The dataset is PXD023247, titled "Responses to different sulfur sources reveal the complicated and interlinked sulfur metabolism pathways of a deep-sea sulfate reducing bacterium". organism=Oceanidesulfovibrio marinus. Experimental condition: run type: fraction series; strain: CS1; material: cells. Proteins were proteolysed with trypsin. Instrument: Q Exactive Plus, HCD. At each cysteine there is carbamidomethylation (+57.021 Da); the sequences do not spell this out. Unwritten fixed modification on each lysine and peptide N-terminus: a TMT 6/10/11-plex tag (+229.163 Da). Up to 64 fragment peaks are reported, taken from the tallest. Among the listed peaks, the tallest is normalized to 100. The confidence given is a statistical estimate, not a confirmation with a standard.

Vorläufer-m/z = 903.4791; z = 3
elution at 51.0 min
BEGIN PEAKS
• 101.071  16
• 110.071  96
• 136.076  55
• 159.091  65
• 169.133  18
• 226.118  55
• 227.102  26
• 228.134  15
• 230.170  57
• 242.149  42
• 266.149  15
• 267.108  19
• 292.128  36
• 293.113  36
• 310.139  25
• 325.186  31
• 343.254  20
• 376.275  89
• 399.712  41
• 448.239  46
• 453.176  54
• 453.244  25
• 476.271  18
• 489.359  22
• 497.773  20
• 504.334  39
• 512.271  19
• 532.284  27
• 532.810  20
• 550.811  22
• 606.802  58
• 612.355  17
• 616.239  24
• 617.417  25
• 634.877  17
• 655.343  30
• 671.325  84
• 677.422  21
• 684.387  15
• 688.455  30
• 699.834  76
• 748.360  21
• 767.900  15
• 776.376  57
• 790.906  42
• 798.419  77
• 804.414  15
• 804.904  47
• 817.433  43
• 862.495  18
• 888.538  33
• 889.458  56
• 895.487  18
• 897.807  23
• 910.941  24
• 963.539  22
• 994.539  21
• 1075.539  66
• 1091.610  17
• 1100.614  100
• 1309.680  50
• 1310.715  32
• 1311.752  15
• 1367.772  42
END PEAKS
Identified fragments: immonium Q = 101.07, immonium H = 110.07, immonium W = 159.09, intact tag = 230.17, internal LQ = 242.15, internal HE = 267.11, y1+ = 376.28, y2+ = 504.33, y8++ = 550.81, b8++ = 606.80, y3+ = 617.42, b9++ = 671.33, y11++ = 684.39, y4+ = 688.46, b10++ = 699.83, b11++ = 748.36, b5+ = 776.38, b12++ = 804.90, y13++ = 817.43, y6+ = 888.54, b6+ = 889.46, b14++ = 910.94, b7+ = 1075.54, y8+ = 1100.61, y11+ = 1367.77
Likeliest peptide: SSWADLWHEGPLPDAEALQK
Est. probability: 0.99
Runners-up: -
Modified residues: only the fixed ones
Elemental formula: C118[13C]8H188N28[15N]2O36
Calculated mass: 2707.4012 Da
Mass error: +5.3 ppm
Matched intensity: 53%
Bond coverage: 13 of 19
Protein match: DUF89 family protein (DQK91_10205, A0A6P1ZHA8)
Position in protein: 206-225
Cleavage: one end was not made by the enzyme